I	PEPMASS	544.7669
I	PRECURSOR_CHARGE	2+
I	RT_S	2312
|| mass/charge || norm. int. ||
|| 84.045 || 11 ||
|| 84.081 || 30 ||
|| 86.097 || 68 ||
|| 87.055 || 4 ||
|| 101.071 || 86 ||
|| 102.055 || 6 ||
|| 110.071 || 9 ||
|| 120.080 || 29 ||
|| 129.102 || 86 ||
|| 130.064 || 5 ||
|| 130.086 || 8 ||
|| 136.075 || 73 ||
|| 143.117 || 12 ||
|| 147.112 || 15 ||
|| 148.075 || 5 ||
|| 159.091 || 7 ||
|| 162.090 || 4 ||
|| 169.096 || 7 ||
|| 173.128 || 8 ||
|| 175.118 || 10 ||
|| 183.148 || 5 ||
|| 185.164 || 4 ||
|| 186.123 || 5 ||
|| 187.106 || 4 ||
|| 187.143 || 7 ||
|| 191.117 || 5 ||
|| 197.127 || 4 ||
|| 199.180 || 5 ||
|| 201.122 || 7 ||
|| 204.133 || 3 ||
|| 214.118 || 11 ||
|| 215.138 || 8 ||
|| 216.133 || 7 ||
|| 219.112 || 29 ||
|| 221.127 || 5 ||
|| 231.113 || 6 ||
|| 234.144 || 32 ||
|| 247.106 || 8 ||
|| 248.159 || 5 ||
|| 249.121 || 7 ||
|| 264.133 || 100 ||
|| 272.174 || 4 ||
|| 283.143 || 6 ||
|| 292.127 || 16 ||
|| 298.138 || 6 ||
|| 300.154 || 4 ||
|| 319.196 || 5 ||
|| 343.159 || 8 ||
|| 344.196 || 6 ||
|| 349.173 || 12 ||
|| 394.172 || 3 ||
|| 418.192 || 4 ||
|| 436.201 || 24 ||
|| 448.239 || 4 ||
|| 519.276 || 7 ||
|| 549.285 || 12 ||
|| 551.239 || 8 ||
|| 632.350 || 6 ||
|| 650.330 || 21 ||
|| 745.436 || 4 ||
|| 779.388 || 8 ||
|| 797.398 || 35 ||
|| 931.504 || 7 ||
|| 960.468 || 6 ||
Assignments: 84.081 -> imm(K-NH3) | 86.097 -> imm(L/I) | 101.071 -> a1 | 120.080 -> imm(F) | 129.102 -> y1-H2O | 130.086 -> y1-NH3 | 136.075 -> imm(Y) | 147.112 -> y1 | 173.128 -> int LS-CO | 187.143 -> int TL-CO | 197.127 -> int TL-H2O | 201.122 -> int LS | 215.138 -> int TL | 216.133 -> y2-H2O | 221.127 -> int FT-CO | 231.113 -> int FT-H2O | 234.144 -> y2 | 249.121 -> int FT | 264.133 -> a2 | 292.127 -> b2 | 349.173 -> y3 | 418.192 -> y4-H2O | 436.201 -> y4 | 549.285 -> y5 | 650.330 -> y6 | 779.388 -> y7-H2O | 797.398 -> y7 | 960.468 -> y8
Candidates:
  (+57.02)-AYFTLSDSK (confidence 85%)
Mods: carbamidomethylation on the N-terminus
Calculated monoisotopic mass: 1087.5186 Da
Precursor error: +0.6 ppm
Explained intensity: 75%
Cleavages seen: 8 of 8
Protein match: ABC transporter domain-containing protein (PHATRDRAFT_27838, B7G0T6)
Species: Phaeodactylum tricornutum
Measured neutral mass: 1087.519 Da
Stretches of unproven order: none

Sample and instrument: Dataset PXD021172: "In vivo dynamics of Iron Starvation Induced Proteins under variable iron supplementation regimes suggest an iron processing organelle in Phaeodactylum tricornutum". The analysed material came from Phaeodactylum tricornutum. Experimental condition: material: cells. Enzyme: trypsin. The measurements were made on Q Exactive Plus.